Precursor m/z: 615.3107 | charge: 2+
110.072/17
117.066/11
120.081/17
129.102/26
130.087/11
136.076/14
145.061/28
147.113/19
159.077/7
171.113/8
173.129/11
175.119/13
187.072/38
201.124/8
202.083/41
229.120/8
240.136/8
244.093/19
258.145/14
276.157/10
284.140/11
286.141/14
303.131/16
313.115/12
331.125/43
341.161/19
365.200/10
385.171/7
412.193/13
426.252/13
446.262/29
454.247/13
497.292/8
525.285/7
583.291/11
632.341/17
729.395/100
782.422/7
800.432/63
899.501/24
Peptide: SGGEVAPWGIEK
Estimated confidence: 99%
Elemental formula: C55H84N14O18 | Error: -1.6 ppm | Share of listed intensity explained: 83% | Observed mass: 1228.607 Da
Assignments: 729.40 = y6, 800.43 = y7, 331.13 = b4, 202.08 = b3, 187.07 = internal GE, 446.26 = y4, 145.06 = b2, 129.10 = y1-18, 899.50 = y8, 341.16 = internal PWG, 147.11 = y1, 244.09 = internal GGE, 632.34 = y5, 303.13 = a4, 258.15 = y2-18, 286.14 = internal GEV, 454.25 = internal VAPW, 313.12 = b4-18, 583.29 = internal PWGIE, 284.14 = internal PW, 130.09 = y1-17, 117.07 = a2, 276.16 = y2, 365.20 = y6^2, 229.12 = internal EV, 201.12 = internal EV-28, 171.11 = internal VA, 159.08 = internal GE-28, 782.42 = y7-18

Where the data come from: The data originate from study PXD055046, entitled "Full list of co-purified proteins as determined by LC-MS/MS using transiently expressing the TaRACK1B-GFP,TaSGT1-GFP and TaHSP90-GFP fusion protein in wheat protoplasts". The sample originates from Triticum aestivum. The enzyme used for digestion was trypsin. Fragmentation method: HCD.